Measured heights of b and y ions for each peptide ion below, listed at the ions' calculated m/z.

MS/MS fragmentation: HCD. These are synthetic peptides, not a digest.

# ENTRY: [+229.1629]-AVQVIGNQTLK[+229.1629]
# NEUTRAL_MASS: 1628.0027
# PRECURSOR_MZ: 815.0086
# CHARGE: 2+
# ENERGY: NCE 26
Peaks
301.2073/41 = b(1)
376.2757/58 = y(1)
400.2757/55 = b(2)
489.3598/19 = y(2)
528.3343/59 = b(3)
590.4075/23 = y(3)
627.4027/79 = b(4)
718.4661/12 = y(4)
740.4868/72 = b(5)
797.5082/19 = b(6)
832.5090/19 = y(5)
889.5305/100 = y(6)
911.5512/14 = b(7)
1002.6145/73 = y(7)
1039.6097/15 = b(8)
1101.6830/32 = y(8)
1140.6575/14 = b(9)
1229.7415/42 = y(9)
1253.7415/21 = b(10)
1328.8099/27 = y(10)

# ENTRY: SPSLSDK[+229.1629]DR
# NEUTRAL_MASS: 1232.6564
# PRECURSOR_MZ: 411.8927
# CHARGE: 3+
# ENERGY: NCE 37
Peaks
175.1190/51 = y(1)
185.0921/21 = b(2)
272.1241/2 = b(3)
290.1459/3 = y(2)
324.2055/30 = y(3) 2+
381.7190/6 = y(4) 2+
425.2350/26 = y(5) 2+
472.7661/3 = b(7) 2+
481.7770/28 = y(6) 2+
525.2931/100 = y(7) 2+
530.2796/7 = b(8) 2+
573.8195/8 = y(8) 2+
849.4628/7 = y(5)

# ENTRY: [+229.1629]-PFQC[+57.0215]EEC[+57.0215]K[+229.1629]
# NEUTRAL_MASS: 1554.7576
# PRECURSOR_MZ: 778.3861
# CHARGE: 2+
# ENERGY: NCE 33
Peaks
376.2757/70 = y(1)
474.2914/57 = b(2)
536.3064/100 = y(2)
602.3500/57 = b(3)
665.3490/60 = y(3)
762.3806/34 = b(4)
794.3916/51 = y(4)
891.4232/35 = b(5)
954.4222/79 = y(5)
1020.4658/45 = b(6)
1082.4808/38 = y(6)
1229.5492/43 = y(7)

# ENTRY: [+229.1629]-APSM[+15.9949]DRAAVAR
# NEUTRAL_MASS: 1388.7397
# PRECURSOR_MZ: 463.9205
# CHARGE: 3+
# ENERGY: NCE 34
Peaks
175.1190/68 = y(1)
208.6344/2 = y(4) 2+
244.1530/2 = y(5) 2+
246.1561/11 = y(2)
301.2073/42 = b(1)
322.2036/100 = y(6) 2+
345.2245/16 = y(3)
379.7170/20 = y(7) 2+
398.2601/3 = b(2)
416.2616/34 = y(4)
452.2314/18 = b(6) 2+
453.2347/3 = y(8) 2+
485.2921/25 = b(3)
487.2987/57 = y(5)
487.7500/5 = b(7) 2+
523.2686/19 = b(8) 2+
545.2771/20 = y(10) 2+
572.8027/34 = b(9) 2+
608.3213/30 = b(10) 2+
632.3275/7 = b(4)
747.3544/6 = b(5)

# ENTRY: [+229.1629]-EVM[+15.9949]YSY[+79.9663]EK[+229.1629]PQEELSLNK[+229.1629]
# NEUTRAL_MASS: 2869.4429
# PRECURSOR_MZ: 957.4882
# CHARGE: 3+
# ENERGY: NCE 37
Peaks
359.2128/100 = b(1)
376.2757/49 = y(1)
458.2812/67 = b(2)
490.3187/49 = y(2)
603.4027/27 = y(3)
605.3166/11 = b(3)
643.8613/5 = y(9) 2+
690.4348/52 = y(4)
768.3799/5 = b(4)
792.8747/14 = b(8) 2+
803.5188/27 = y(5)
822.4902/27 = y(10) 2+
855.4120/4 = b(5)
887.0115/6 = y(11) 2+
905.4304/5 = b(10) 2+
932.5614/23 = y(6)
969.9517/4 = b(11) 2+
1008.5264/6 = y(12) 2+
1034.4730/7 = b(12) 2+
1052.0424/6 = y(13) 2+
1061.6040/12 = y(7)
1133.5741/11 = y(14) 2+
1189.6626/5 = y(8)
1286.7153/62 = y(9)

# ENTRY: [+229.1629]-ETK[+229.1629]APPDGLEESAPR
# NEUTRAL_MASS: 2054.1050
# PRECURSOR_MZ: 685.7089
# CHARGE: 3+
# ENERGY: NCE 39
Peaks
175.1190/22 = y(1)
272.1717/22 = y(2)
343.2088/9 = y(3)
359.2128/24 = b(1)
409.2628/56 = b(3) 2+
430.2408/43 = y(4)
444.7814/100 = b(4) 2+
460.2605/10 = b(2)
493.3078/22 = b(5) 2+
535.7593/7 = y(10) 2+
541.8342/1 = b(6) 2+
559.2834/24 = y(5)
584.2856/25 = y(11) 2+
599.3476/99 = b(7) 2+
627.8583/37 = b(8) 2+
684.4004/27 = b(9) 2+
688.3260/10 = y(6)
748.9217/25 = b(10) 2+
798.4332/4 = y(13) 2+
801.4101/3 = y(7)
813.4430/15 = b(11) 2+
817.5184/11 = b(3)
848.9570/13 = y(14) 2+
856.9590/9 = b(12) 2+
858.4316/78 = y(8)
888.5555/13 = b(4)
892.4775/3 = b(13) 2+
941.0039/7 = b(14) 2+
973.4585/13 = y(9)
1070.5112/21 = y(10)
1167.5641/32 = y(11)
1238.6012/6 = y(12)